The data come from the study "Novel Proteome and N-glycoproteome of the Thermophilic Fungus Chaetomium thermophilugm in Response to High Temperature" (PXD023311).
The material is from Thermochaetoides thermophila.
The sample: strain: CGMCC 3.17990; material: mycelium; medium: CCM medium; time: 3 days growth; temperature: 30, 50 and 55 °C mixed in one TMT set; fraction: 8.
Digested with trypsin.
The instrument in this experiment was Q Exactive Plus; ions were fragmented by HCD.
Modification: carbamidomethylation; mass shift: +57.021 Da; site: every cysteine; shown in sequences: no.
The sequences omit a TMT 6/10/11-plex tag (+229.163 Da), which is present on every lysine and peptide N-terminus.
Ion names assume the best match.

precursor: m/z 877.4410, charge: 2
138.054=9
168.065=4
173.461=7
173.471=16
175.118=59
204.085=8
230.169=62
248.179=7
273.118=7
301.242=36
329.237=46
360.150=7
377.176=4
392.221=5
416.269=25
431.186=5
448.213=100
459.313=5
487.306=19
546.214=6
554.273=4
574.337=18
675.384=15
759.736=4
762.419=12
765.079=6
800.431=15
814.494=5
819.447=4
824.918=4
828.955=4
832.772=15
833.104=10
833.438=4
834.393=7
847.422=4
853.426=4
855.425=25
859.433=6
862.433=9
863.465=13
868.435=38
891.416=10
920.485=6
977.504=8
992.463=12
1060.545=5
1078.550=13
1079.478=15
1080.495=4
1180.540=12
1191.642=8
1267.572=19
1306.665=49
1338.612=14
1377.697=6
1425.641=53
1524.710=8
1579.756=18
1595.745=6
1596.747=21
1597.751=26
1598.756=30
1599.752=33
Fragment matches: 175.118 [y1], 377.176 [y3], 448.213 [y4], 834.393 [y8], 891.416 [y9], 992.463 [y10], 1180.540 [y12], 1267.572 [y13], 1338.612 [y14], 1425.641 [y15], 329.237 [b1], 416.269 [b2], 487.306 [b3], 574.337 [b4], 675.384 [b5], 762.419 [b6], 863.465 [b7], 920.485 [b8], 977.504 [b9], 1078.550 [b10], 1191.642 [b11], 1306.665 [b12], 1377.697 [b13], 1579.756 [b15], 273.118 [y2-NH3], 360.150 [y3-NH3], 431.186 [y4-NH3], 546.214 [y5-NH3], 1060.545 [b10-H2O], 301.242 [a1], 459.313 [a3], 868.435 [prec-H2O^2+], 230.169 [tag ion]
Candidate: VSASTSTGGTLDASDR
Certainty: 0.99
Molecular formula: C67[13C]4H121N20[15N]O30
Theoretical neutral mass: 1752.8693 Da
Matched intensity: 69%
Backbone bonds with an ion: 14 of 15
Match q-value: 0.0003
Source protein: Exocyst complex component SEC5 (CTHT_0033650, G0S5U5)
Species: Chaetomium thermophilum
Neutral mass: 1752.867 Da
Residues the ladder does not order: S14-D15